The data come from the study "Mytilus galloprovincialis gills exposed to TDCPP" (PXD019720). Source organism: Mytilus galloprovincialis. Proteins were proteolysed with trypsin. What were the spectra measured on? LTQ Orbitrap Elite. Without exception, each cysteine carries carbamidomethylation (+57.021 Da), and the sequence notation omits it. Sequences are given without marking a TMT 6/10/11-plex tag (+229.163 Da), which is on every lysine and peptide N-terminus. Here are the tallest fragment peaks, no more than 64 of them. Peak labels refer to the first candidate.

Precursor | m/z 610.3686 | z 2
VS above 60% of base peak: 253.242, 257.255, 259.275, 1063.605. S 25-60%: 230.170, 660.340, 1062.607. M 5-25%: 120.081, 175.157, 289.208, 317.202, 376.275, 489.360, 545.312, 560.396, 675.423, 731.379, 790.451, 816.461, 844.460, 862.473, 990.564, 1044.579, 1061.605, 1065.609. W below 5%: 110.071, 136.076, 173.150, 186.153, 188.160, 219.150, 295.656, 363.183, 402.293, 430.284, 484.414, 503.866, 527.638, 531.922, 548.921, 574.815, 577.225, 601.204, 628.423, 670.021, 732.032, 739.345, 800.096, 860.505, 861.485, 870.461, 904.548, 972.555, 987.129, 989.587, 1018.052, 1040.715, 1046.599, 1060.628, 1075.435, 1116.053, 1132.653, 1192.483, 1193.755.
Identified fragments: 376.28 y1 +K, 489.36 y2 +L, 560.40 y3 +A, 675.42 y4 +D, 790.45 y5 +D, 317.20 b1 +S, 430.28 b2 +I, 545.31 b3 +D, 660.34 b4 +D, 731.38 b5 +A, 844.46 b6 +L, 289.21 a1, 402.29 a2, 816.46 a6, 230.17 intact tag
Possible identities:
* SIDDALK [99%]
Modified residues: only the fixed ones; Protein's organism: Mytilus galloprovincialis; Precursor neutral mass: 1218.723 Da